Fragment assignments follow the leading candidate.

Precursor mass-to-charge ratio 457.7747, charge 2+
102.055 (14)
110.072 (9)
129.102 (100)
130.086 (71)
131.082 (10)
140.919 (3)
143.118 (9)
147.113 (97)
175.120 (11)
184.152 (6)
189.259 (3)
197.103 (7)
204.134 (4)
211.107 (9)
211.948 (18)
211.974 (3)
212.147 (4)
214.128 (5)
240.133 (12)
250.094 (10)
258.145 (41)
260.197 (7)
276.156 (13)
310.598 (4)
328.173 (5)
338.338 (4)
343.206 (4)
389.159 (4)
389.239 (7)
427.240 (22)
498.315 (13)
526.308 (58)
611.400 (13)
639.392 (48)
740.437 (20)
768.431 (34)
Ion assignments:
147.113  y1
276.156  y2
389.239  y3
214.128  b2
328.173  b3
427.240  b4
526.308  b5
639.392  b6
768.431  b7
129.102  y1-H2O
130.086  y1-NH3
258.145  y2-H2O
197.103  b2-NH3
498.315  a5
611.400  a6
740.437  a7
102.055  imm E
Hits:
1) GRNVVLEK - 99%
Modifications: none
Calculated mass: 913.5345 Da
Share of listed intensity explained: 81%
Protein's organism: Bacillus subtilis

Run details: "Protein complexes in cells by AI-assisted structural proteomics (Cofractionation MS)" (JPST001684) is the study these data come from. The sample was obtained from Bacillus subtilis subsp. subtilis str. 168. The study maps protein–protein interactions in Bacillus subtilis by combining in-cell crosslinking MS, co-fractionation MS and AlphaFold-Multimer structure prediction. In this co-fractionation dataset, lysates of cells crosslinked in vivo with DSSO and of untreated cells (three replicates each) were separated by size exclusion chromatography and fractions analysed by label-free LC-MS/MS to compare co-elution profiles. Recorded for this sample: strain: 168. Protein digestion was performed with trypsin. The instrument in this experiment was Q Exactive.